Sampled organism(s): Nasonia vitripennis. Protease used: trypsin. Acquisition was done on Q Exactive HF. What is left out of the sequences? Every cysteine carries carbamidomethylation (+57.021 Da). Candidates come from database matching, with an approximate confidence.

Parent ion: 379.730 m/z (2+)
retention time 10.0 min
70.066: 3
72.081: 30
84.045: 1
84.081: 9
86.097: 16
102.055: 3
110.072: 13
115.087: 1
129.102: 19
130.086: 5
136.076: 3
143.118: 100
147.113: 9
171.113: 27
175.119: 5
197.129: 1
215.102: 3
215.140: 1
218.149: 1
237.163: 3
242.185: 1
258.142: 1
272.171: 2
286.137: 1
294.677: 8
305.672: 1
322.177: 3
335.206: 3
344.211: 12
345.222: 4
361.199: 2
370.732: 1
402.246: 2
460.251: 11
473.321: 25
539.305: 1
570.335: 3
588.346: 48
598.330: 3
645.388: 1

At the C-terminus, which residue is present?
K (lysine).

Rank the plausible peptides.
{"AVDGLRK": 0.95}

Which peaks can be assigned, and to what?
72.08	imm. V
84.08	imm. K-NH3
86.10	imm. L/I
129.10	y1-H2O
130.09	y1-NH3
143.12	a2
147.11	y1
171.11	b2
215.10	int. VD
237.16	y4^2+
258.14	a3
286.14	b3
294.68	y5^2+
335.21	y6-H2O^2+
344.21	y6^2+
473.32	y4
570.34	y5-H2O
588.35	y5

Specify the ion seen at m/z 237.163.
For m/z 237.163, the assignment is y4^2+: the last 4 residues (GLRK), charge 2+.